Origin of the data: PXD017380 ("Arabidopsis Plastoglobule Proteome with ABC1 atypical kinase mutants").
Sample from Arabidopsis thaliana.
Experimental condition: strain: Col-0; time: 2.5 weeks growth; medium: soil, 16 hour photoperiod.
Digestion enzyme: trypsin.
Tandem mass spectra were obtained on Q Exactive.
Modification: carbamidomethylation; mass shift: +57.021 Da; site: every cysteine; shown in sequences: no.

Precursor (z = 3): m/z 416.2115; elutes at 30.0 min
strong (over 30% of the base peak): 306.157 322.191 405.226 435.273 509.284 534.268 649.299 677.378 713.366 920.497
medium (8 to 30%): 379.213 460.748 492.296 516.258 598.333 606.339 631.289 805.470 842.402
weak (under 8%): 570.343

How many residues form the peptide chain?
The peptide has 10 residues.

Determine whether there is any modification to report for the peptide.
Modifications to report: none.

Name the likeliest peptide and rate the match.
- AHILYDEVMR	fairly confident

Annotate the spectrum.
b3 (322.191), y3 (405.226), y2 (306.157), b4 (435.273), y4 (534.268), y5 (649.299), b6 (713.366), b5 (598.333), y4-H2O (516.258), b7 (842.402), y5-H2O (631.289), a5 (570.343)